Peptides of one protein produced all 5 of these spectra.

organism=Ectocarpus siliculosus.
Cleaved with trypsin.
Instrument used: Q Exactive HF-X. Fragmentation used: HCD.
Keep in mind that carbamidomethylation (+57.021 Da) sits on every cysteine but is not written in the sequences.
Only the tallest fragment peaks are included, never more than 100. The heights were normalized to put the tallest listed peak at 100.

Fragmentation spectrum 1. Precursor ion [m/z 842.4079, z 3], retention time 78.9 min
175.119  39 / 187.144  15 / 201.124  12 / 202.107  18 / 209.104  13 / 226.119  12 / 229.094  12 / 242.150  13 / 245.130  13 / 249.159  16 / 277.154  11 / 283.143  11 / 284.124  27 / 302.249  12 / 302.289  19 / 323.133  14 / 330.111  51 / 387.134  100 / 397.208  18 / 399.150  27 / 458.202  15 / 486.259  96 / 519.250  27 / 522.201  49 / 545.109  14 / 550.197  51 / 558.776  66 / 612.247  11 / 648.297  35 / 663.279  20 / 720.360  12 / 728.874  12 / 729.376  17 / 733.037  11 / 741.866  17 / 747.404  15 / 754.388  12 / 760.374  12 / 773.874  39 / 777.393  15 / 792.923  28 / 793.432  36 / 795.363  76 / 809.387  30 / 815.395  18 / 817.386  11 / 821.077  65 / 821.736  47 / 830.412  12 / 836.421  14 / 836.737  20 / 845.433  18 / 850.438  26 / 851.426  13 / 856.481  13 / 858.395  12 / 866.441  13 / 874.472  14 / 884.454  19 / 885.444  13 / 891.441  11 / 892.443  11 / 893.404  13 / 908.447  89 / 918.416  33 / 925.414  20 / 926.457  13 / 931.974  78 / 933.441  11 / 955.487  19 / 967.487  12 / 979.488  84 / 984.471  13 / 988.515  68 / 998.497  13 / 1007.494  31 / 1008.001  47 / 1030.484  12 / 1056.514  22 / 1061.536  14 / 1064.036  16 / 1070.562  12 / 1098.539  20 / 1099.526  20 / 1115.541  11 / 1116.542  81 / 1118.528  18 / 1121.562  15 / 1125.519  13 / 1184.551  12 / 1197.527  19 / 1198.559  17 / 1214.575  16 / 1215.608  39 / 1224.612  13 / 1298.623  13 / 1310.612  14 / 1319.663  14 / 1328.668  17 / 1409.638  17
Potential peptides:
  [Gln->pyro-Glu]-QAM[Oxidation]GYIYDKQLVHALFESGAER: 0.99
Assignments: 175.119: y1+, 519.250: y5+, 648.297: y6+, 795.363: y7+, 908.447: y8+, 979.488: y9+, 1116.542: y10+, 558.776: y10++, 1215.608: y11+, 728.874: y13++, 792.923: y14++, 850.438: y15++, 931.974: y16++, 988.515: y17++, 330.111: b3+, 387.134: b4+, 550.197: b5+, 663.279: b6+, 1197.527: b10+, 1310.612: b11+, 773.874: b13++, 809.387: b14++, 1099.526: y10-NH3+, 720.360: y13-NH3++, 1061.536: y18-NH3++, 323.133: b4-CH4SO+, 522.201: a5+, 821.077: precursor-CH4SO+++, 836.737: precursor-NH3+++, 209.104: int HA, 242.150: int QL, 249.159: int YI-CO, 277.154: int YI, 729.376: y13++ isotope, 793.432: y14++ isotope

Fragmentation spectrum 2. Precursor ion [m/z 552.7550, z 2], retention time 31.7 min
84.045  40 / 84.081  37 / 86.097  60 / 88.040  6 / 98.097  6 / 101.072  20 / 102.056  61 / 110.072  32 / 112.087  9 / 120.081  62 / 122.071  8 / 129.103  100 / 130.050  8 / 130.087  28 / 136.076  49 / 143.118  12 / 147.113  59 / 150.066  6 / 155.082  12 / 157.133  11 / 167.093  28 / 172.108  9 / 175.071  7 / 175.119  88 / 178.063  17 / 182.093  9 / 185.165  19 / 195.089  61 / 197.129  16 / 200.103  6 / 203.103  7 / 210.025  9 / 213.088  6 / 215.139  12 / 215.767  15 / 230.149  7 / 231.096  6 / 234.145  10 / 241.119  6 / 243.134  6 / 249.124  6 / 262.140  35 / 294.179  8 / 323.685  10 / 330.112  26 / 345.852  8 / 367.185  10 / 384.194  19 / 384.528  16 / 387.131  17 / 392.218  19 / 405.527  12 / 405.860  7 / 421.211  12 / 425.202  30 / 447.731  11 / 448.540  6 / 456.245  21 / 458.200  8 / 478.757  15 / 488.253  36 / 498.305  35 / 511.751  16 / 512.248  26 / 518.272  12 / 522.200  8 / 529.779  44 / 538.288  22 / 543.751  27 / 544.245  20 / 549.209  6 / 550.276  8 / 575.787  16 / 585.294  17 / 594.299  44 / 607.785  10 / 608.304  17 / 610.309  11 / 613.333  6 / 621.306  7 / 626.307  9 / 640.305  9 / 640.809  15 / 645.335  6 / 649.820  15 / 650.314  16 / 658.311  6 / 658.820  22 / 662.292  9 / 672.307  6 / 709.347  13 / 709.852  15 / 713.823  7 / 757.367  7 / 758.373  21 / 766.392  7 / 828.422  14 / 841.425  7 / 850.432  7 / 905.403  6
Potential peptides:
  QAM[Oxidation]GYIYDK: 0.99
Assignments: 147.113: y1+, 262.140: y2+, 425.202: y3+, 538.288: y4+, 758.373: y6+, 905.403: y7+, 200.103: b2+, 129.103: y1-H2O+, 130.087: y1-NH3+, 182.093: b2-H2O+, 330.112: b3-NH3+, 387.131: b4-NH3+, 549.209: b5-H2O+, 662.292: b6-H2O+, 101.072: a1+, 172.108: a2+, 543.751: precursor-H2O++, 544.245: precursor-NH3++, 84.045: imm. Q-NH3, 84.081: imm. K-NH3, 86.097: imm. L/I, 88.040: imm. D, 136.076: imm. Y

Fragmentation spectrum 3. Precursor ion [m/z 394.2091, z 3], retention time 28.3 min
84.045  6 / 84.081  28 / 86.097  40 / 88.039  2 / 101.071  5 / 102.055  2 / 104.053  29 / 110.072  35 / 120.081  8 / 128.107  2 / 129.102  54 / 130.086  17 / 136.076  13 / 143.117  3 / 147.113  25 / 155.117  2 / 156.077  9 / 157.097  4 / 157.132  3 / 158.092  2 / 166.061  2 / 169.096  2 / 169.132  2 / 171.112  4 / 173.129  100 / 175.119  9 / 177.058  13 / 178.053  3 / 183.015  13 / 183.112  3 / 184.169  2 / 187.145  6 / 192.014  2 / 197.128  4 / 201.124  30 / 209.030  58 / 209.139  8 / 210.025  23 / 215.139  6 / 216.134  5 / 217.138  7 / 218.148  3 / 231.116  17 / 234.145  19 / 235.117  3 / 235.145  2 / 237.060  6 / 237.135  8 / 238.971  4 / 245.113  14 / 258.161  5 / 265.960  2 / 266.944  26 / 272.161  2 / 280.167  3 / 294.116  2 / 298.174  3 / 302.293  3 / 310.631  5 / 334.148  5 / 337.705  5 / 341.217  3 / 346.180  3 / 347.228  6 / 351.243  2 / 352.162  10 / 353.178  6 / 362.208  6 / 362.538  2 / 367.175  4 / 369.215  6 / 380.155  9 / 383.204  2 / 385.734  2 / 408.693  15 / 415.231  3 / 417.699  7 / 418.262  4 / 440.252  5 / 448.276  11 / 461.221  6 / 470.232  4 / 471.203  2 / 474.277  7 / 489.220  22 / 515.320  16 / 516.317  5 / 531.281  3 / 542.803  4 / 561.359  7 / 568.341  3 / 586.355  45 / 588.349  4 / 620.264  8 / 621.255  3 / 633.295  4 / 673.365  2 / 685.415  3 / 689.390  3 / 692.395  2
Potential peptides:
  HVDHMITLSK: 0.99
Assignments: 147.113: y1+, 234.145: y2+, 347.228: y3+, 448.276: y4+, 561.359: y5+, 692.395: y6+, 415.231: y7++, 237.135: b2+, 352.162: b3+, 489.220: b4+, 245.113: b4++, 620.264: b5+, 310.631: b5++, 367.175: b6++, 417.699: b7++, 129.102: y1-H2O+, 130.086: y1-NH3+, 216.134: y2-H2O+, 337.705: y6-H2O++, 334.148: b3-H2O+, 471.203: b4-H2O+, 408.693: b7-H2O++, 209.139: a2+, 461.221: a4+, 346.180: int MIT, 84.081: imm. K-NH3, 86.097: imm. L/I, 88.039: imm. D, 104.053: imm. M, 110.072: imm. H
Probable second peptide in the scan: TVAPSLAK/2 at m/z 393.74, with 201.124: b2+, 218.148: y2+, 272.161: b3+, 369.215: b4+, 418.262: y4+, 515.320: y5+, 586.355: y6+

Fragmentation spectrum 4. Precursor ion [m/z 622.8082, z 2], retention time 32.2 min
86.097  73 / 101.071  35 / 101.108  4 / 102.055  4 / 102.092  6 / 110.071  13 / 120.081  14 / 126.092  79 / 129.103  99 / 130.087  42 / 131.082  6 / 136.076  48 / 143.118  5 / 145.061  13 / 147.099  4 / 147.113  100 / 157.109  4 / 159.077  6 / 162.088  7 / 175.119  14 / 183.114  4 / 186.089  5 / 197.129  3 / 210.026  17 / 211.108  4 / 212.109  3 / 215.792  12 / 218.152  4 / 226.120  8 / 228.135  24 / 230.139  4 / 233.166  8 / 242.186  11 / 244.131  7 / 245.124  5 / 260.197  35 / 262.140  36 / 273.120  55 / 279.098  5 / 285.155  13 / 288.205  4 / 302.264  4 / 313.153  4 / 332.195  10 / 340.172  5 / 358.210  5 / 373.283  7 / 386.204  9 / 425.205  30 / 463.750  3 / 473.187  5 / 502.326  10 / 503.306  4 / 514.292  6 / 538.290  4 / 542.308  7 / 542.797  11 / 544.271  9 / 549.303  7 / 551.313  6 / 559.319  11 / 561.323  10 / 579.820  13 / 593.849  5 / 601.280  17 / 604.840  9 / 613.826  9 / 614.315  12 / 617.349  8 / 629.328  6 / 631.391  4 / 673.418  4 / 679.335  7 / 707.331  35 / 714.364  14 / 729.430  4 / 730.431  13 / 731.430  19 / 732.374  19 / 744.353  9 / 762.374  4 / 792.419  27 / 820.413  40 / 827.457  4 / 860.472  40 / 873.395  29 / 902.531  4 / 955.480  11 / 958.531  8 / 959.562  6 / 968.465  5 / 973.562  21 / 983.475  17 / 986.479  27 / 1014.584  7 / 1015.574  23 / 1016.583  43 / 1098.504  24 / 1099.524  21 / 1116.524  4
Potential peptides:
  RQAMGYIYDK: 0.99
Assignments: 147.113: y1+, 262.140: y2+, 425.205: y3+, 538.290: y4+, 544.271: b5+, 707.331: b6+, 820.413: b7+, 983.475: b8+, 1098.504: b9+, 129.103: y1-H2O+, 130.087: y1-NH3+, 244.131: y2-H2O+, 679.335: a6+, 792.419: a7+, 955.480: a8+, 86.097: imm. L/I, 101.071: imm. Q, 101.108: imm. K, 136.076: imm. Y
Probable second peptide in the scan: SGQIKDDEILK/2 at m/z 623.34, with 145.061: b2+, 260.197: y2+, 273.120: b3+, 373.283: y3+, 386.204: b4+, 502.326: y4+, 617.349: y5+, 629.328: b6+, 732.374: y6+, 744.353: b7+, 860.472: y7+, 873.395: b8+, 973.562: y8+, 986.479: b9+

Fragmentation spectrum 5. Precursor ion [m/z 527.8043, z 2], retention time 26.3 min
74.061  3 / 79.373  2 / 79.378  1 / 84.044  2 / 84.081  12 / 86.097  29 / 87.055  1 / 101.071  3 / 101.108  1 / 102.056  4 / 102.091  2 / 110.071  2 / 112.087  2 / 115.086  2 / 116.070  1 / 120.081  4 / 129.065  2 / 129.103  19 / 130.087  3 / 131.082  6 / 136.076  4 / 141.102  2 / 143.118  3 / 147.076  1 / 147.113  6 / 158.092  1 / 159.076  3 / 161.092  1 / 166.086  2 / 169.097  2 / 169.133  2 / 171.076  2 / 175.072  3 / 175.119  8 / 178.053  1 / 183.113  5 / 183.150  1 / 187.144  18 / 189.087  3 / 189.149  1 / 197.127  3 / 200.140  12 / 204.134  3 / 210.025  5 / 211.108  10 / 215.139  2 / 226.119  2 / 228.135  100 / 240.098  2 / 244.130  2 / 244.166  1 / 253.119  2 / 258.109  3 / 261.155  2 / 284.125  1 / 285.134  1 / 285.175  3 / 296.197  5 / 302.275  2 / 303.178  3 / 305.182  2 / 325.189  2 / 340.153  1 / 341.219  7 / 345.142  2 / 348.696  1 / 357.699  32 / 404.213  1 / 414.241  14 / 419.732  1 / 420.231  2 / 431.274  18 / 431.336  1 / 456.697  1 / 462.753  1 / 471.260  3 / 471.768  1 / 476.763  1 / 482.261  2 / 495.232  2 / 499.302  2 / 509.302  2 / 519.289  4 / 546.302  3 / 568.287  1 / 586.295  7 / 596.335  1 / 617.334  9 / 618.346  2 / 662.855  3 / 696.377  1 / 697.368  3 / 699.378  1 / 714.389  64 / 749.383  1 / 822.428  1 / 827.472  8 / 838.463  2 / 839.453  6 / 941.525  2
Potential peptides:
  LNLPADQRK: 0.99
Assignments: 147.113: y1+, 431.274: y3+, 546.302: y4+, 617.334: y5+, 714.389: y6+, 357.699: y6++, 827.472: y7+, 414.241: y7++, 941.525: y8+, 471.260: y8++, 228.135: b2+, 341.219: b3+, 129.103: y1-H2O+, 130.087: y1-NH3+, 696.377: y6-H2O+, 697.368: y6-NH3+, 348.696: y6-H2O++, 462.753: y8-NH3++, 211.108: b2-NH3+, 200.140: a2+, 519.289: precursor-NH3++, 141.102: int PA-CO, 169.097: int PA, 284.125: int PAD, 325.189: int NLP, 568.287: int PADQR, 84.044: imm. Q-NH3, 84.081: imm. K-NH3, 86.097: imm. L/I, 87.055: imm. N, 101.071: imm. Q, 101.108: imm. K, 112.087: imm. R-NH3

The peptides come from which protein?
Large ribosomal subunit protein bL17c (Esi_0063_0061, D7G590).

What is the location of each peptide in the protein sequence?
LNLPADQRK (75-83), HVDHMITLSK (112-121), RQAMGYIYDK (129-138), QAMGYIYDK (130-138), QAMGYIYDKQLVHALFESGAER (130-151).

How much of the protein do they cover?
42 of 181 residues covered (23%).